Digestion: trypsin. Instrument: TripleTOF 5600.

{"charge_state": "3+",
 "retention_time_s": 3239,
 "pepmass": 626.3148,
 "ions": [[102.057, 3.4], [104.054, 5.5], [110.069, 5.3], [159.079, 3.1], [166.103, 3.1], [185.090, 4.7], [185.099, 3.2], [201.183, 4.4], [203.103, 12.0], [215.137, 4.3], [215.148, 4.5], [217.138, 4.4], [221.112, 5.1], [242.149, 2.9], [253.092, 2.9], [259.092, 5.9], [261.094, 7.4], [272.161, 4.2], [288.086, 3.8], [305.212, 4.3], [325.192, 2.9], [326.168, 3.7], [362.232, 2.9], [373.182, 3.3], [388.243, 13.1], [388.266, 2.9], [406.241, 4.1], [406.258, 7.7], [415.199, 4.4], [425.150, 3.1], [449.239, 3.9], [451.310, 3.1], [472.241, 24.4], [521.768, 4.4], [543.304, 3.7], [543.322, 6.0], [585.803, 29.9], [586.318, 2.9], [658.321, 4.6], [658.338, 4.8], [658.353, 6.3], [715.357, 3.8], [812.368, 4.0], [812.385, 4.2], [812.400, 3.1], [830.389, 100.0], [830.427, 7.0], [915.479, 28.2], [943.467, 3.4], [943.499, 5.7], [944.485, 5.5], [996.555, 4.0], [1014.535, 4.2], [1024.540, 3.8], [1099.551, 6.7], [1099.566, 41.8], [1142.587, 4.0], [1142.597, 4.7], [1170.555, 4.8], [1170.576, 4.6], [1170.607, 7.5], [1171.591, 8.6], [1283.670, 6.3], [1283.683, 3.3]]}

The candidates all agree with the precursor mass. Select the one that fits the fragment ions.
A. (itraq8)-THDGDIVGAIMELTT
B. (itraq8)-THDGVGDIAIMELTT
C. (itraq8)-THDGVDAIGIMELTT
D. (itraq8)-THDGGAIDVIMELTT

A, that is, (itraq8)-THDGDIVGAIMELTT. The b and y ion matches total 14 for A, 10 for B, 9 for C and 9 for D.

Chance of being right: 0.99
Marked peaks: 830.389 is b5 | 1099.566 is b8 | 585.803 is b9^2+ | 915.479 is a6 | 472.241 is b6^2+ | 203.103 is y2-H2O | 406.258 is b1 | 1170.607 is b9 | 658.353 is b3 | 543.322 is b2 | 104.054 is imm M | 110.069 is imm H | 221.112 is y2 | 521.768 is b7^2+ | 305.212 is cleaved tag | 215.137 is LT internal | 272.161 is b2^2+ | 812.385 is b5-H2O | 1024.540 is b7-H2O | 715.357 is b4 | 102.057 is y1-H2O | 943.467 is b6 | 1283.683 is b10 | 242.149 is GAI internal | 253.092 is HD internal